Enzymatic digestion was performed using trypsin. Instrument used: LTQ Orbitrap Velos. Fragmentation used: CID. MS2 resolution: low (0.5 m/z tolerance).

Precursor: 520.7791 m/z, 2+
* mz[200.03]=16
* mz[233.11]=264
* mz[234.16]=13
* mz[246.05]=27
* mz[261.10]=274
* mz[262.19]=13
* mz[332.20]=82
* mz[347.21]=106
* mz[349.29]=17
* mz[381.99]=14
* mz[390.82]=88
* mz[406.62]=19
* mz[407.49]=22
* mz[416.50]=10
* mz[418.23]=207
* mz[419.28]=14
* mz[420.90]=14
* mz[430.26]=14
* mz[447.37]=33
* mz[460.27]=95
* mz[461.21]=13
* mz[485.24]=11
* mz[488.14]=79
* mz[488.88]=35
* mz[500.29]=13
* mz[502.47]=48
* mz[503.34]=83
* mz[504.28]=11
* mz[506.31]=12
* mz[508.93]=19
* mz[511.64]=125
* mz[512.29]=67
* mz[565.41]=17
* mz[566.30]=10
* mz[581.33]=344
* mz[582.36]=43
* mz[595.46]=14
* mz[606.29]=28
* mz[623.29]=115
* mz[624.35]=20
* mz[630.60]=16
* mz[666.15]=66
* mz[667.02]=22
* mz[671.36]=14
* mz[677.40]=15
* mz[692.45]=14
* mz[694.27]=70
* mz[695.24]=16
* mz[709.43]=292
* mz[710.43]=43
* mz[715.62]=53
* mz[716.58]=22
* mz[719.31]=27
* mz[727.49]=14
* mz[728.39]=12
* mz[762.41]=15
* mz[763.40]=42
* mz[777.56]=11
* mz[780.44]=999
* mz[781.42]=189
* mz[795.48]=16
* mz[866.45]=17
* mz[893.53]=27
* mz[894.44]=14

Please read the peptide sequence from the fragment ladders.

Precursor neutral mass is 1039.544 Da (m/z 520.7791, charge state 2+).

y ions, from the C-terminus, starting at water plus a proton (19.018):
y2 246.05: +227.03 = a gap (could be A + R, or K/Q + V, or L/I + N, in either order)
y3 347.21: +101.16 = T
y4 418.23: +71.02 = A
y5 581.33: +163.10 = Y
y6 709.43: +128.10 = K/Q
y7 780.44: +71.01 = A
y8 893.53: +113.09 = L/I
MH+ minus the last y ion: 147.02 = F

b ladder from the N-terminus, baseline proton = 1.007:
b2 261.10: +260.09 = a gap (could be E + M, or F + L/I, or L/I + M(+15.99), or P + Y, in either order)
b3 332.20: +71.10 = A
b4 460.27: +128.07 = K/Q
b5 623.29: +163.02 = Y
b6 694.27: +70.98 = A
How far from the last b ion to MH+ minus water? 328.27 = residues not identified by this step

Reading, N- to C-terminus: FLA(K/Q)YAT<227.03> (unresolved stretches are given as masses). Any L could be I.

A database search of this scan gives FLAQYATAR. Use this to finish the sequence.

227.03: AR, 227.138 by calculation
Calculated mass 1039.545 Da; observed 1039.544 Da.

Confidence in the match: firm
Fragment assignments: {"246.05": "y2 +AR", "347.21": "y3 +T", "418.23": "y4 +A", "581.33": "y5 +Y", "709.43": "y6 +Q", "780.44": "y7 +A", "390.82": "y7^2", "893.53": "y8 +L", "447.37": "y8^2", "261.10": "b2 +FL", "332.20": "b3 +A", "460.27": "b4 +Q", "623.29": "b5 +Y", "694.27": "b6 +A", "763.40": "y7-NH3", "606.29": "b5-NH3", "233.11": "a2", "511.64": "p-H2O^2", "419.28": "y4 13C", "461.21": "b4 13C", "582.36": "y5 13C", "624.35": "b5 13C", "695.24": "b6 13C", "710.43": "y6 13C", "781.42": "y7 13C", "894.44": "y8 13C"}